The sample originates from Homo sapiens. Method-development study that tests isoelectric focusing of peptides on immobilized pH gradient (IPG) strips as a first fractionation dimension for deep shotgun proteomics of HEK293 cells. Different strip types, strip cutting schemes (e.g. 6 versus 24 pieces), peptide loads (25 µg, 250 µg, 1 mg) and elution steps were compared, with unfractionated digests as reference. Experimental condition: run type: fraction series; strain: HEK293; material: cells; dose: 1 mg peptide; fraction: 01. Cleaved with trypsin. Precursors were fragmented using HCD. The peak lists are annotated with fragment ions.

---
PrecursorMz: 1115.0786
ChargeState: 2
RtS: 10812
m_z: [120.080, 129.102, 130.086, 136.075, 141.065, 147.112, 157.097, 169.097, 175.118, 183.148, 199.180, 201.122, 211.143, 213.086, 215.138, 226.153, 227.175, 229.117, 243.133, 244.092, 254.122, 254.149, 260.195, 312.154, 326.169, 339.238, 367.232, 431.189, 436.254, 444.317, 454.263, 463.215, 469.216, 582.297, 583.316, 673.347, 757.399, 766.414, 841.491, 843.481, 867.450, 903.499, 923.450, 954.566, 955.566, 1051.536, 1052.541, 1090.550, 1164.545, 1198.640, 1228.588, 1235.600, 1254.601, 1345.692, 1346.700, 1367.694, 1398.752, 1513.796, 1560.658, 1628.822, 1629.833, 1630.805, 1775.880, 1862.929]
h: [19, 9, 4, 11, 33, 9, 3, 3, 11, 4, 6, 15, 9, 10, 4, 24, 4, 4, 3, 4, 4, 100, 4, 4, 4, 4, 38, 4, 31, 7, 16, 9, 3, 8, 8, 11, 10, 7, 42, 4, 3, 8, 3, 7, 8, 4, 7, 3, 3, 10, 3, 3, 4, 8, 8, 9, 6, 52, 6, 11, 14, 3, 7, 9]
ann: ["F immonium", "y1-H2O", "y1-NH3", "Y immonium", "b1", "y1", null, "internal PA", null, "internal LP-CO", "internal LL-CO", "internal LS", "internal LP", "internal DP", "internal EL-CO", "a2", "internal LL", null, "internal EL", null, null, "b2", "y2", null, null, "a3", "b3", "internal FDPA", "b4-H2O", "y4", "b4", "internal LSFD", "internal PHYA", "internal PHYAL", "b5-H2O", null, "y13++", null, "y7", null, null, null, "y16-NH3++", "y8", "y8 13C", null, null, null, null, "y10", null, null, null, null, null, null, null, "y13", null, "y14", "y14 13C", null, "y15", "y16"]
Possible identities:
* (+43.01)-PLLSFDPAFDELPHYALLK	firm
Modified residues: carbamylation on the N-terminus
Chemical formula: C107H157N23O29
Intensity explained: 81%
Neutral mass: 2228.143 Da
Order taken from the database: P7-F9, D10-E11, P13-Y15, A16-L17